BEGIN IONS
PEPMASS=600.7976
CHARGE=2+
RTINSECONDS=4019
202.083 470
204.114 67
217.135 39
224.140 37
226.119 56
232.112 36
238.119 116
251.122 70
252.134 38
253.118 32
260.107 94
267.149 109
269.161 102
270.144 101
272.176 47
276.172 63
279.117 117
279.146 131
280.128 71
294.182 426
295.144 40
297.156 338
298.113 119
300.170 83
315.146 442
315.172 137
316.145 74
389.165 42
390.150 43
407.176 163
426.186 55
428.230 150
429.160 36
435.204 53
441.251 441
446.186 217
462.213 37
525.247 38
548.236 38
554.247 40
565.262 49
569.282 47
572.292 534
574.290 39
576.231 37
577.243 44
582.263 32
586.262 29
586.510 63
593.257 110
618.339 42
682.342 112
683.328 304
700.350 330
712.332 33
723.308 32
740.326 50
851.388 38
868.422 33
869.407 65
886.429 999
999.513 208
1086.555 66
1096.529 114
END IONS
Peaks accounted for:
  294.182 y(2) +FK
  441.251 y(3) +F
  572.292 y(4) +M
  700.350 y(5) +Q
  886.429 y(6) +W
  999.513 y(7) +I
  1086.555 y(8) +S
  202.083 b(2) +NS
  276.172 y(2)-H2O
  683.328 y(5)-NH3
  869.407 y(6)-NH3
  435.204 y(6)-NH3++
  297.156 b(3)-H2O
  232.112 internal-QM-CO
  251.122 internal-MF-CO
  260.107 internal-QM
  267.149 internal-FF-CO
  272.176 internal-IW-CO
  279.117 internal-MF
  295.144 internal-FF
  300.170 internal-IW
  315.146 internal-WQ
  407.176 internal-QMF
  426.186 internal-MFF
  428.230 internal-IWQ
  446.186 internal-WQM
  554.247 internal-QMFF
  593.257 internal-WQMF
Peptide: NSIWQMFFK, very strong, 99%
Modifications: none
Precursor mass error: +0.7 ppm
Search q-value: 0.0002
Protein match: Ommochrome-binding protein-like (LOC113515377, A0A6J1WT18)
Organism: Galleria mellonella
Observed mass: 1199.581 Da
Residues whose order the peaks leave open: F8-K9

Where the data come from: The sample was obtained from Galleria mellonella. Sample conditions: material: saliva; time: larva; medium: beeswax. Digested with trypsin. For these measurements the instrument was Q Exactive HF.